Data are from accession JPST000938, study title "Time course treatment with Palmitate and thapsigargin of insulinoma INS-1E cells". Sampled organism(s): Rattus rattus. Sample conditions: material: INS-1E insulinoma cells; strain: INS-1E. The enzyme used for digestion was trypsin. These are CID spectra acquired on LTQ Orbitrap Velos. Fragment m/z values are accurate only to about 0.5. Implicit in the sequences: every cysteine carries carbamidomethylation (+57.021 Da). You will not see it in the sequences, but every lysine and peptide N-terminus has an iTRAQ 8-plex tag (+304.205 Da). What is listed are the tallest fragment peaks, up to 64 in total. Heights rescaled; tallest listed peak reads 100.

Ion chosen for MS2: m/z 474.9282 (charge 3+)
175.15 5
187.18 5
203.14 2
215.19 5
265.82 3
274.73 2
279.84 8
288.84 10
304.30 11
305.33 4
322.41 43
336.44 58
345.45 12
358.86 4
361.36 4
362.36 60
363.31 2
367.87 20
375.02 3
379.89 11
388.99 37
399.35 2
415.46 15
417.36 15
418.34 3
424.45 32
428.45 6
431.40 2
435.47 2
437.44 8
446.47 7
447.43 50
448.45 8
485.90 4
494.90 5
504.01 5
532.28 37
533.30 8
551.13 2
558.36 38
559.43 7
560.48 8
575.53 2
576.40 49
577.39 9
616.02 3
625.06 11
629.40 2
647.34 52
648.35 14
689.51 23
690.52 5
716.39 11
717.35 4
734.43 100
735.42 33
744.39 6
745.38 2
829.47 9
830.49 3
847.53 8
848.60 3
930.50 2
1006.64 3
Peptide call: GLTLSDDLER
Confidence in the match: 0.99
Modified residues: only the fixed ones | Formula: C53[13C]7H103N16[15N]O22 | Calculated monoisotopic mass: 1421.7669 Da | Precursor error: -2.9 ppm | Bond coverage: 8 of 9 | Neutral mass: 1421.763 Da
Peak identities: {"y1": 175.15, "b3²⁺": 288.84, "y2": 304.30, "b4²⁺": 345.45, "b1": 362.36, "b1 13C": 363.31, "y6²⁺": 367.87, "b5-H2O²⁺": 379.89, "b5²⁺": 388.99, "y3-H2O": 399.35, "y7-H2O²⁺": 415.46, "y3": 417.36, "y3 13C": 418.34, "y7²⁺": 424.45, "b6-H2O²⁺": 437.44, "b6²⁺": 446.47, "a2": 447.43, "b7-H2O²⁺": 494.90, "b7²⁺": 504.01, "y4": 532.28, "y4 13C": 533.30, "b3-H2O": 558.36, "b3-H2O 13C": 559.43, "b8²⁺": 560.48, "b3": 576.40, "b3 13C": 577.39, "b9-H2O²⁺": 616.02, "b9²⁺": 625.06, "y5-H2O": 629.40, "y5": 647.34, "y5 13C": 648.35, "b4": 689.51, "b4 13C": 690.52, "y6-H2O": 716.39, "y6": 734.43, "y6 13C": 735.42, "y7-H2O": 829.47, "y7": 847.53, "y7 13C": 848.60, "y8-H2O": 930.50, "b7": 1006.64}